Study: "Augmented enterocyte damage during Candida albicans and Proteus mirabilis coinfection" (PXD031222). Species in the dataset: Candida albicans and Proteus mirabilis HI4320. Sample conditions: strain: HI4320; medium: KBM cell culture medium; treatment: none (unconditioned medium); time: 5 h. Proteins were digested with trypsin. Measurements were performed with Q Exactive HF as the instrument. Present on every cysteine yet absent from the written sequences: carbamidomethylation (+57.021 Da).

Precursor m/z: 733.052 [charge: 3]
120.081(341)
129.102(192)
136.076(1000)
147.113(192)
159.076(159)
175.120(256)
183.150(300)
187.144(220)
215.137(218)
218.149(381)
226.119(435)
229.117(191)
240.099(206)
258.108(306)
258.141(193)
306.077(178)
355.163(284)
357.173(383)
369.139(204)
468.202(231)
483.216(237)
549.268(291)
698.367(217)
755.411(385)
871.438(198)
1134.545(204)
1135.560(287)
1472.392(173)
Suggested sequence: VEQEVLELLPQEQIMAEAK, 0.90
Modifications: none | Formula: C96H161N23O33S | Backbone bonds with an ion: 6 of 18 | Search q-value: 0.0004 | Protein: Tol-Pal system protein TolR (tolR, B4ESS2) | Observed mass: 2196.134 Da
Fragment annotation:
- 357.173: b3
- 218.149: y2
- 549.268: y5
- 483.216: internal-PQEQ
- 468.202: b4-H2O
- 698.367: b6
- 129.102: y1-H2O
- 147.113: y1
- 229.117: b2